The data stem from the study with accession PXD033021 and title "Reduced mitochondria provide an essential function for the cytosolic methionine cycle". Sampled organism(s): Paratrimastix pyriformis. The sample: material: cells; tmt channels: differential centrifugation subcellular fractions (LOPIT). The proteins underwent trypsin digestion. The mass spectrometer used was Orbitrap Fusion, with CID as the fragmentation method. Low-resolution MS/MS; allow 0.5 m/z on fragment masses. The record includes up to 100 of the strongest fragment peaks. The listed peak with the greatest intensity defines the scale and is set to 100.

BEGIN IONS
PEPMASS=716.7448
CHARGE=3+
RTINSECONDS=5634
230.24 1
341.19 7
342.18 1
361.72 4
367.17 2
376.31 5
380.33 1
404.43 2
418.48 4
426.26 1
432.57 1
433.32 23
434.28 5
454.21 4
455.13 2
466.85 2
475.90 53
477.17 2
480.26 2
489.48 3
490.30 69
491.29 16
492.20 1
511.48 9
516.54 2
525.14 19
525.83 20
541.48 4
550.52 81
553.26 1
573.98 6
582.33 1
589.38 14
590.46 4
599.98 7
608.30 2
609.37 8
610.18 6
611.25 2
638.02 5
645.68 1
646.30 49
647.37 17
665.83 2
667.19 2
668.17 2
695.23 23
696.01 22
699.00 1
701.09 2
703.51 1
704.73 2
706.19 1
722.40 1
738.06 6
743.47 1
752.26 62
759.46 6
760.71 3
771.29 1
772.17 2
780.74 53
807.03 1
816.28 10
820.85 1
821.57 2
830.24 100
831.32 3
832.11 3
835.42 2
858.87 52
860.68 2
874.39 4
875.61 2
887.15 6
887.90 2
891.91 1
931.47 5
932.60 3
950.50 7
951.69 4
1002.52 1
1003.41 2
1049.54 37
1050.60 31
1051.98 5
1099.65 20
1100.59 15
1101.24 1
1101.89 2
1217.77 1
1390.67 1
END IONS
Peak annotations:
ion	m/z
y1	376.31
y2	433.32
y3	490.30
y4	589.38
y5	646.30
y6	759.46
y7	874.39
y8	931.47
y9	1002.52
y10	1099.65
y10++	550.52
y11++	599.98
b1	367.17
b5++	361.72
b6++	418.48
b7	950.50
b7++	475.90
b8	1049.54
b8++	525.14
b9++	573.98
b10++	609.37
b11++	638.02
b12++	695.23
b13++	752.26
b14++	780.74
b15++	830.24
b16++	858.87
b17++	887.15
y10-H2O++	541.48
y2 isotope	434.28
y3 isotope	491.29
y4 isotope	590.46
y5 isotope	647.37
y8 isotope	932.60
b7 isotope	951.69
b8 isotope	1050.60
y10 isotope	1100.59
Shortlist:
1. [+229.1629]-HIGANIDVPAGDIGVGGK[+229.1629] (confident, 99%)
Modifications: a TMT 6/10/11-plex tag on the N-terminus and a TMT 6/10/11-plex tag on K18
Calculated monoisotopic mass: 2147.2104 Da
Precursor error: +1.0 ppm
Explained intensity: 83%
Bond coverage: 14 of 17
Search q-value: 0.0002
From protein: Glutamate dehydrogenase (PAPYR_6291, A0ABQ8UHX7)
Order not fixed by the main ion series: I2-N5